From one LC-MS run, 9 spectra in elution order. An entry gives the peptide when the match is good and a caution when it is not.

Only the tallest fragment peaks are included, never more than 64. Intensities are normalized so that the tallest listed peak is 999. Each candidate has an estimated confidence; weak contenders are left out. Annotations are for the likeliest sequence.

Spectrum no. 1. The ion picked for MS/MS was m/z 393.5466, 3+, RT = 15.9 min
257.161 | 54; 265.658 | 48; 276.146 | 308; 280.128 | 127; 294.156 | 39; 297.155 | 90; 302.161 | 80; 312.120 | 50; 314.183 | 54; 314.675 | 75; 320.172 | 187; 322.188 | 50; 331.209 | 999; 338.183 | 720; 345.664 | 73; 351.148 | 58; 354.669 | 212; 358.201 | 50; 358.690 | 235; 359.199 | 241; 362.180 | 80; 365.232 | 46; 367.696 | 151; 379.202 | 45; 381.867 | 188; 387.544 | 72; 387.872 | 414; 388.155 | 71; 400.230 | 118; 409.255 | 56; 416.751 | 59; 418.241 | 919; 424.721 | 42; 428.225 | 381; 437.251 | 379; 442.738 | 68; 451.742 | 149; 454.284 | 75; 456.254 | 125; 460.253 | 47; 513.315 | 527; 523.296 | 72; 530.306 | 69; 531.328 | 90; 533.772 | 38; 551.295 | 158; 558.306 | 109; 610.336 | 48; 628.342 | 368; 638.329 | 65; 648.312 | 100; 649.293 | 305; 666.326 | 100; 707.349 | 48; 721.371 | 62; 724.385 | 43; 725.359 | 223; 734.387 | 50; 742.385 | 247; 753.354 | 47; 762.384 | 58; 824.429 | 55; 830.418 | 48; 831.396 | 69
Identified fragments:
331.209  y3 +VGR
400.230  y4 +S[-18.0106]
513.315  y5 +L
257.161  y5(2+)
628.342  y6 +D
314.675  y6(2+)
742.385  y7 +N
338.183  b3 +HVT
437.251  b4 +V
551.295  b5 +N
666.326  b6 +D
424.721  b8(2+) +LS[-18.0106]
314.183  y3-NH3
610.336  y6-H2O
725.359  y7-NH3
824.429  y8-NH3
320.172  b3-H2O
648.312  b6-H2O
649.293  b6-NH3
762.384  b7-NH3
830.418  b8-H2O
831.396  b8-NH3
409.255  a4
523.296  a5
638.329  a6
387.544  parent-H2O(3+)
387.872  parent-NH3(3+)
Peptide candidates:
- HVTVNDLS[-18.0106]VGR [tentative]
- HVTVND[-18.0106]LSVGR [doubtful]
Measured neutral mass: 1177.618 Da

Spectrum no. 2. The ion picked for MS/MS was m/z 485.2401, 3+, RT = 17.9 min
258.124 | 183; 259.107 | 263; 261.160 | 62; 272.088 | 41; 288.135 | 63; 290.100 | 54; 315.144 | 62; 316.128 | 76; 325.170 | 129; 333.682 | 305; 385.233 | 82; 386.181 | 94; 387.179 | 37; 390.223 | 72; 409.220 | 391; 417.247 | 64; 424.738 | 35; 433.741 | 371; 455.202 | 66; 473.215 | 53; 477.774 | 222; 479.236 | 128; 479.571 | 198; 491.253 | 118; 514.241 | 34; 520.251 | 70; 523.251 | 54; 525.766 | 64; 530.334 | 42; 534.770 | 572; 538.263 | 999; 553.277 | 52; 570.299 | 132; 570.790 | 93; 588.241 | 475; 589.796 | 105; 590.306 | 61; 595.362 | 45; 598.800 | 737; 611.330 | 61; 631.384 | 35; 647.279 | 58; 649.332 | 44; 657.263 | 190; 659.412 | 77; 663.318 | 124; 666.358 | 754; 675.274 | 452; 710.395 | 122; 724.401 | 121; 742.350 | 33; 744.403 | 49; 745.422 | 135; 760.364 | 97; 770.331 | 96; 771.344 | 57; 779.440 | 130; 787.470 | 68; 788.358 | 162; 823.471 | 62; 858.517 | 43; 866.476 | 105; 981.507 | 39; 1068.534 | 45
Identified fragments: no assignments
Peptide candidates: no peptide assigned
Measured neutral mass: 1452.698 Da

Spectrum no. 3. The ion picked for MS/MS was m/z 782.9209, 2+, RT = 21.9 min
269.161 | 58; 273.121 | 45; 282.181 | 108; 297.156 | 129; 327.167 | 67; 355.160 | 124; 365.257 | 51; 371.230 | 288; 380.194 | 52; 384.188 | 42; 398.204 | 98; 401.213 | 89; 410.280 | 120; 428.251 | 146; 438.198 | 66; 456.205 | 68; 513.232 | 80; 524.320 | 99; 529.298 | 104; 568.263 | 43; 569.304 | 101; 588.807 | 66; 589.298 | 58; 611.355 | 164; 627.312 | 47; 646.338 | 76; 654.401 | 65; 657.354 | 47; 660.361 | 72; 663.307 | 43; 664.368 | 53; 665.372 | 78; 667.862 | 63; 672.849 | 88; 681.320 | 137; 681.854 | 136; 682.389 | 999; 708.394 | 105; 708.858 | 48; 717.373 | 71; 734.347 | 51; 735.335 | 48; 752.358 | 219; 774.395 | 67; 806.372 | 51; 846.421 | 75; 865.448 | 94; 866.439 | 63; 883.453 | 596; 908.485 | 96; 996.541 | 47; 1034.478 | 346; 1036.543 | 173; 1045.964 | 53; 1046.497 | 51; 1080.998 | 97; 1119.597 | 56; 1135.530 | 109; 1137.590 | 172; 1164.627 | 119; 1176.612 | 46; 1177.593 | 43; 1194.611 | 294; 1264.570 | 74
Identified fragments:
371.230  y4
428.251  y5 +G
529.298  y6 +T
657.354  y7 +Q
883.453  y9 +PE
996.541  y10 +L
1164.627  y12 +PA
273.121  b3 +ASN
401.213  b4 +K
569.304  b6 +PA
682.389  b7 +L
908.485  b9 +PE
1036.543  b10 +Q
1137.590  b11 +T
1194.611  b12 +G
646.338  b13(2+) +P
681.854  b14(2+) +A
717.373  b15(2+) +A
865.448  y9-H2O
384.188  b4-NH3
1176.612  b12-H2O
1177.593  b12-NH3
588.807  b12-H2O(2+)
589.298  b12-NH3(2+)
672.849  b14-H2O(2+)
708.858  b15-NH3(2+)
282.181  PAL internal
297.156  GPAA internal
327.167  TGPA internal
355.160  PEQ internal
410.280  KPAL internal
513.232  PEQTG internal
Peptide candidates:
- ASNKPALPEQTGPAAL [confident]
PTMs: none; Explained intensity: 63%; Cleavages seen: 11 of 15; Measured neutral mass: 1563.827 Da

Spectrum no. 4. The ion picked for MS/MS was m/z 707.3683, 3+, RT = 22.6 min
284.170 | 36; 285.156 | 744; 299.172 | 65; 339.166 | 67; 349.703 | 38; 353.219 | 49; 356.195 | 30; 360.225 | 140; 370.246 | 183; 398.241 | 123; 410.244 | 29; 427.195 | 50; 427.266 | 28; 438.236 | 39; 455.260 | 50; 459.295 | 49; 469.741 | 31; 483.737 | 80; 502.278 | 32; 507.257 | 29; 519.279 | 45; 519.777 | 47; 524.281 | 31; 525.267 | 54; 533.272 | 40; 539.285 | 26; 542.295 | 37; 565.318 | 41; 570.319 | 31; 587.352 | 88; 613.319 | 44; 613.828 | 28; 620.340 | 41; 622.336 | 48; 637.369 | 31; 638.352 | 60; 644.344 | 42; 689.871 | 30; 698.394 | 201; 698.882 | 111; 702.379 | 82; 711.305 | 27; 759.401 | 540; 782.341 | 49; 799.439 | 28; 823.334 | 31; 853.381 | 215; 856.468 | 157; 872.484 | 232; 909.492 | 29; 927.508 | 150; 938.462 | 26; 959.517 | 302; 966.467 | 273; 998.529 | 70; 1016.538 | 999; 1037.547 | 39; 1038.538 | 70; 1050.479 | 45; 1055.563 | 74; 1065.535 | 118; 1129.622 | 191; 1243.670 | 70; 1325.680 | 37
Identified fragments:
284.170  y2 +HK
502.278  y4 +FA
698.394  y6 +PV
349.703  y6(2+)
799.439  y7 +T
856.468  y8 +G
927.508  y9 +A
1055.563  y10 +Q
711.305  b7
782.341  b8 +A
853.381  b9 +A
427.195  b9(2+)
966.467  b10 +L
483.737  b10(2+)
1065.535  b11 +V
533.272  b11(2+)
909.492  y9-H2O
1037.547  y10-H2O
1038.538  y10-NH3
519.279  y10-H2O(2+)
519.777  y10-NH3(2+)
285.156  AAAA internal
299.172  VQA internal
356.195  VQAG internal
Peptide candidates:
- STQDHAAAALVQAGTPVFAHK [confident]
PTMs: none; Explained intensity: 39%; Cleavages seen: 11 of 20; Measured neutral mass: 2119.083 Da

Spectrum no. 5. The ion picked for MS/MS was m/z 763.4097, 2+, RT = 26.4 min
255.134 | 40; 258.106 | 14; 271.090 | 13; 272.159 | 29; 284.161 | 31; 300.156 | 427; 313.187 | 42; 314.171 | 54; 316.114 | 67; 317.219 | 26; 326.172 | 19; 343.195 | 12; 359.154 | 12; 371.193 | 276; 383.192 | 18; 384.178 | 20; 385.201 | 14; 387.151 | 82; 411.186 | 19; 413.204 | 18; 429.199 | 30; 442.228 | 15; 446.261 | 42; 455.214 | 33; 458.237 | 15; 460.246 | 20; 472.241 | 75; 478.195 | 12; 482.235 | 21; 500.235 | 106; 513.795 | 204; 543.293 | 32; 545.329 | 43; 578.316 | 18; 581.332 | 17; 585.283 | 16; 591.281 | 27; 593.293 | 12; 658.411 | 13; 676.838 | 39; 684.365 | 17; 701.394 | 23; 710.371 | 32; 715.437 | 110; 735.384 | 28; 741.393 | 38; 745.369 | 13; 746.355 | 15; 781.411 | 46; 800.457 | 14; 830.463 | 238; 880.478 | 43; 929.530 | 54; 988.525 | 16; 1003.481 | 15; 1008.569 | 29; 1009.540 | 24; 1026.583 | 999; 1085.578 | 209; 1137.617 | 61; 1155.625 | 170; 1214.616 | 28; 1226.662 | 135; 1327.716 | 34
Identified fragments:
317.219  y3 +AVK
446.261  y4 +E
545.329  y5 +V
658.411  y6 +I
715.437  y7 +G
830.463  y8 +N[+0.9840]
929.530  y9 +V
1026.583  y10 +P
513.795  y10(2+)
1155.625  y11 +E
578.316  y11(2+)
1226.662  y12 +A
300.156  b3 +DAL
371.193  b4 +A
500.235  b5 +E
1008.569  y10-H2O
1137.617  y11-H2O
272.159  a3
343.195  a4
472.241  a5
314.171  LAE internal
326.172  EPV internal
581.332  PVN[+0.9840]GIV internal
Peptide candidates:
- DALAEPVN[+0.9840]GIVEAVK [confident]
PTMs: deamidation on N8; Explained intensity: 71%; Cleavages seen: 10 of 14; Measured neutral mass: 1524.805 Da

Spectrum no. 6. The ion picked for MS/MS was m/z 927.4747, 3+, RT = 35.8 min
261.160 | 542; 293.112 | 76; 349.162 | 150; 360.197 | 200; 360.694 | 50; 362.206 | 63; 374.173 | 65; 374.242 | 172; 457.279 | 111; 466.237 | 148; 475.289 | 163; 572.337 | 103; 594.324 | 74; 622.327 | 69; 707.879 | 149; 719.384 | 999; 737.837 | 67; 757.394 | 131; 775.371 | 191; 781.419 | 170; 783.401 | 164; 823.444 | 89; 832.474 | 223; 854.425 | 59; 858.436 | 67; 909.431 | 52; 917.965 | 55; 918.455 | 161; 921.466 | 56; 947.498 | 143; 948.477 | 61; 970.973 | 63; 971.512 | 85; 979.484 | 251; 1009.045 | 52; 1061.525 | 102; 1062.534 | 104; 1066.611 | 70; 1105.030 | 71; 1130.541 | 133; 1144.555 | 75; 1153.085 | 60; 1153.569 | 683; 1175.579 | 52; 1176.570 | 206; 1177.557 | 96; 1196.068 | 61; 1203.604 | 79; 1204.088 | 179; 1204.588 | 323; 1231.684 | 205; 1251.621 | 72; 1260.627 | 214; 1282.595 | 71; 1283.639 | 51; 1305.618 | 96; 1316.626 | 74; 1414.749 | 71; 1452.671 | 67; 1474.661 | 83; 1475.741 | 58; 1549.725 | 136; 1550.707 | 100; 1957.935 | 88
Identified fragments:
466.237  y4
622.327  y6 +GV
719.384  y7 +P
360.197  y7(2+)
832.474  y8 +L
947.498  y9 +D
1062.534  y10 +N[+0.9840]
1176.570  y11 +N
1305.618  y12 +E
1452.671  y13 +F
1549.725  y14 +P
775.371  y14(2+)
1957.935  y18
979.484  y18(2+)
1105.030  y21(2+) +GGH
1153.569  y22(2+) +P
1204.088  y23(2+) +T
1260.627  y24(2+) +L
261.160  b2 +FL
374.242  b3 +L
475.289  b4 +T
572.337  b5 +P
823.444  b8 +GGH
1231.684  b12
970.973  y18-NH3(2+)
1144.555  y22-H2O(2+)
1251.621  y24-H2O(2+)
457.279  b4-H2O
921.466  parent-H2O(3+)
349.162  PGGH internal
374.173  PFE internal
1204.588  y23(2+) 13C
Peptide candidates:
- FLLTPGGHPPTLPFENN[+0.9840]DLPGVYAGR [tentative]
- FLLTPGGHPPTLPFEN[+0.9840]NDLPGVYAGR [tentative]
Measured neutral mass: 2779.402 Da

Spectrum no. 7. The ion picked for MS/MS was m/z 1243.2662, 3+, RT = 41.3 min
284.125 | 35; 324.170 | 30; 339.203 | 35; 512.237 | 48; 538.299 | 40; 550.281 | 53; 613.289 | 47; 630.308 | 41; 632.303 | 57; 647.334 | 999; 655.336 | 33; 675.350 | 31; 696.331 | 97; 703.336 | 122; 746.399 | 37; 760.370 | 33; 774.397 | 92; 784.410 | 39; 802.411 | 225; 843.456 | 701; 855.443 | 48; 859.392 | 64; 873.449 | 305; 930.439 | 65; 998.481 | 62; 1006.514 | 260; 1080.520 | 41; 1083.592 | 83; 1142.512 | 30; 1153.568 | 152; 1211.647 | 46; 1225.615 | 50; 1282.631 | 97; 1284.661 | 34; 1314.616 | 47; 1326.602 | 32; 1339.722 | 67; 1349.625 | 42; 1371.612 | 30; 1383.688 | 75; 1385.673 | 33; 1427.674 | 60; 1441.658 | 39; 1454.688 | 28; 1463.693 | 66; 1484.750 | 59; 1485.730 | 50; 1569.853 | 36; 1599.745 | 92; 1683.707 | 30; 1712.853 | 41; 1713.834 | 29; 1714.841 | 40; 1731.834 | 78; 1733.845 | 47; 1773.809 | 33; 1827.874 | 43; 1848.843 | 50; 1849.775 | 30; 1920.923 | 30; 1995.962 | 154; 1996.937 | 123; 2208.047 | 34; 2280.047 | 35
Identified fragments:
550.281  y4
647.334  y5 +P
324.170  y5(2+)
746.399  y6 +V
843.456  y7 +P
1006.514  y8 +Y
1153.568  y9 +F
1282.631  y10 +E
1383.688  y11 +T
1484.750  y12 +T
1599.745  y13 +D
1712.853  y14 +L
1827.874  y15 +D
1995.962  y17 +PA
998.481  y17(2+)
1427.674  y25(2+)
1733.845  y32(2+)
632.303  b6
703.336  b7 +A
802.411  b8 +V
873.449  b9 +A
1083.592  b11 +PI
1211.647  b12 +Q
1339.722  b13 +Q
1731.834  b17
630.308  y5-NH3
1454.688  y26-NH3(2+)
784.410  b8-H2O
855.443  b9-H2O
1713.834  b17-H2O
1714.841  b17-NH3
1996.937  b20-H2O
675.350  a7
284.125  PAD internal
339.203  PIQ internal
512.237  PADLD internal
538.299  PVPPF internal
Peptide candidates:
- FLGGEQAVAPIQQGGDYPADLDTTEFYPVPPFMR at M+1 [confident]
PTMs: none; Explained intensity: 79%; Cleavages seen: 21 of 33; Measured neutral mass: 3726.777 Da (M+1 peak)

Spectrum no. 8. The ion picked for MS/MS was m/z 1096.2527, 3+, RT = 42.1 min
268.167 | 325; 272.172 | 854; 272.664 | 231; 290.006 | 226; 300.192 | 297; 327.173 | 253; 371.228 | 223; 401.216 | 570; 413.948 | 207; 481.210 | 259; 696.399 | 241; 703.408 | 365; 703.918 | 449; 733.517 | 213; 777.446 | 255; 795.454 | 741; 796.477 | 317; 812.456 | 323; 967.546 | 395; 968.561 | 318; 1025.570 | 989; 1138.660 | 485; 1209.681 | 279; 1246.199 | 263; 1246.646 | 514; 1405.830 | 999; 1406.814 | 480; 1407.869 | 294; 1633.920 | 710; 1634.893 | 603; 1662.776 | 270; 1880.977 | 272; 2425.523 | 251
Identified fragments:
272.172  y2 +PR
401.216  y3 +E
812.456  y7
968.561  y9 +GV
1025.570  y10 +G
1138.660  y11 +I
1209.681  y12 +A
1405.830  y14 +PV
703.408  y14(2+)
1633.920  y16 +PM
300.192  b3 +SLV
371.228  b4 +A
696.399  b7 +PVE
795.454  b8 +V
777.446  b8-H2O
268.167  VAP internal
Peptide candidates:
- SLVAPVEVPADSTSPTTPMPVAIGGVVQALEPR at M+1 [fairly confident]
PTMs: none; Explained intensity: 59%; Cleavages seen: 13 of 32; Measured neutral mass: 3285.736 Da (M+1 peak)

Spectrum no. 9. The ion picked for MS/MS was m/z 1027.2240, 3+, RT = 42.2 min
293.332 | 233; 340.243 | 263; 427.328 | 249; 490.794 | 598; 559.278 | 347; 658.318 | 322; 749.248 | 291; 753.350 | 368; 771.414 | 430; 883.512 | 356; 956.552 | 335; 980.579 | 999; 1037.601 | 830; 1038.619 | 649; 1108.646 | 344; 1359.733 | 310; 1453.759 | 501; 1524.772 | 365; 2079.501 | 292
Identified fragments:
883.512  y8
980.579  y9 +P
490.794  y9(2+)
1037.601  y10 +G
1108.646  y11 +A
1453.759  y14 +SEE
1524.772  y15 +A
559.278  b6
771.414  b8 +IV
Peptide candidates:
- ALSSEAIVALGTSQLLASEEAGPPGVLEQLK at M+1 [fairly confident]
PTMs: none; Explained intensity: 59%; Cleavages seen: 8 of 30; Measured neutral mass: 3078.650 Da (M+1 peak)

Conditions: Species sampled: Myxococcus xanthus DK 1622. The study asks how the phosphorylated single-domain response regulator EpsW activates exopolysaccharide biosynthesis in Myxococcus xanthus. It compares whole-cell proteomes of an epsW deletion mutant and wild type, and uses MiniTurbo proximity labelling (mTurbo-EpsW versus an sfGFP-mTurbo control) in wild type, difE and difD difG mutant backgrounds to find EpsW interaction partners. Sample details: strain: DK1622 background; material: cells. The digestion used trypsin. Mass spectrometer: Orbitrap Exploris 480. Fragmentation method: HCD.